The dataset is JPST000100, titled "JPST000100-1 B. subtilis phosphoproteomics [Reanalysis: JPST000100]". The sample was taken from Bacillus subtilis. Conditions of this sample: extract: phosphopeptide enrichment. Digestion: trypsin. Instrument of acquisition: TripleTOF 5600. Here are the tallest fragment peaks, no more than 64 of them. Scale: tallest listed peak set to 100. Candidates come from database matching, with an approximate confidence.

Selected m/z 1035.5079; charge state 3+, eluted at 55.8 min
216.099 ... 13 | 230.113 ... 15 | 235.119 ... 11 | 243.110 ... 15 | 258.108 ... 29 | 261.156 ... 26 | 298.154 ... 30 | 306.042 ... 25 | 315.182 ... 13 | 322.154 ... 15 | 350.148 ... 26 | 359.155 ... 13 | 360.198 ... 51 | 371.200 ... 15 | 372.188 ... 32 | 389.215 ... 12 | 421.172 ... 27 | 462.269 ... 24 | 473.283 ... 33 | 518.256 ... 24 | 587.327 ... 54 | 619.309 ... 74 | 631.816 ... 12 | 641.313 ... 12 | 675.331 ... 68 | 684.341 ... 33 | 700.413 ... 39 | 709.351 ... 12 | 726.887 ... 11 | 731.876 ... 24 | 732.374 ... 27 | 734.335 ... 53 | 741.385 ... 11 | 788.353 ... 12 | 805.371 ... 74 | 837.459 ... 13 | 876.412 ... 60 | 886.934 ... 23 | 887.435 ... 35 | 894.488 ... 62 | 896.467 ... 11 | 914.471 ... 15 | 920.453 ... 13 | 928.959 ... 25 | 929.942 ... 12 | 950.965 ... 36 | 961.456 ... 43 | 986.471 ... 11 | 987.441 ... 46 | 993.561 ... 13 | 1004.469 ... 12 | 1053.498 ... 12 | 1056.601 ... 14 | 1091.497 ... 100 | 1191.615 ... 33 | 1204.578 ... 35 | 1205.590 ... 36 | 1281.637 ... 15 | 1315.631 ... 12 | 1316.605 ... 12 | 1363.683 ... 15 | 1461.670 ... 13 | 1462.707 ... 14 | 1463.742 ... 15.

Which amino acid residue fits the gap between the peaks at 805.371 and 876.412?
The difference is 71.041, which corresponds to alanine (A), residue mass 71.037.

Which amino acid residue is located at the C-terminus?
The residue is lysine (K).

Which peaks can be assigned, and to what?
internal-QS (216.10), internal-TQ (230.11), internal-QN (243.11), internal-QE (258.11), y2 (261.16), b2-NH3 (298.15), b2 (315.18), y6-NH3^2 (359.16), y3-NH3 (372.19), y3 (389.22), internal-YEQ (421.17), y4 (518.26), y5 (619.31), b10-H2O^2 (631.82), b11-H2O^2 (675.33), b11^2 (684.34), b12-H2O^2 (731.88), b12-NH3^2 (732.37), y6 (734.34), y7-NH3 (788.35), y7 (805.37), y8 (876.41), b14^2 (886.93), b14^2+i (887.44), b7-H2O (896.47), b7 (914.47), b15^2 (950.97), y9-NH3 (987.44), y9 (1004.47), y10 (1091.50), y11 (1204.58), y11+i (1205.59), y12-NH3 (1315.63), y13 (1461.67), b12-NH3 (1463.74)

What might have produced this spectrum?
KWTQELQHTQSIYEQISQAADTEQNK, near certain, 99%

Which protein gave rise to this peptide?
tRNA (adenine(22)-N(1))-methyltransferase (trmK, P54471), residues 193 to 218; number of other genes with the same peptide: 1.